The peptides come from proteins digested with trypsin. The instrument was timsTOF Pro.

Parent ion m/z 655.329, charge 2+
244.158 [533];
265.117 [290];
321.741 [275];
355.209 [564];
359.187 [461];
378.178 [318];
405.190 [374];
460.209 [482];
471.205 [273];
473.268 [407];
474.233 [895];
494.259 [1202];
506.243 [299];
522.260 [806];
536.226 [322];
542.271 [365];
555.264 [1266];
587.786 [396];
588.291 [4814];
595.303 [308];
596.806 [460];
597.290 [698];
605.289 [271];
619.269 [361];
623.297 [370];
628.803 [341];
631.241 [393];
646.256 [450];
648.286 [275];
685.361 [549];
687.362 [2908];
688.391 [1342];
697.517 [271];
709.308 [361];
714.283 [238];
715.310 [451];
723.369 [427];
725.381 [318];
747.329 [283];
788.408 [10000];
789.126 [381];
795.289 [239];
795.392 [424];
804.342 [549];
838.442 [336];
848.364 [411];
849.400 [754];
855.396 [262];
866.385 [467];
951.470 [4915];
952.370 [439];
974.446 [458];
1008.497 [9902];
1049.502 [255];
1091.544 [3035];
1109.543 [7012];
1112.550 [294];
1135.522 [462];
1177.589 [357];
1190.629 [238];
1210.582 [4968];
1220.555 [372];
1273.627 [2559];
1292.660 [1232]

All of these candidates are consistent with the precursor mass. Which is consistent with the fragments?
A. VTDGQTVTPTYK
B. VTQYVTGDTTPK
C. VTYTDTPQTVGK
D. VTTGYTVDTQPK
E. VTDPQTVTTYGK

It is D, VTTGYTVDTQPK.

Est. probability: 0.99
Interpreted peaks: 788.408 [y7] | 1008.497 [y9] | 1109.543 [y10] | 1210.582 [y11] | 951.470 [y8] | 588.291 [y5] | 687.362 [y6] | 597.290 [y11-17^2] | 359.187 [b4] | 473.268 [y4] | 623.297 [b6] | 595.303 [a6] | 265.117 [int YT] | 605.289 [b6-18]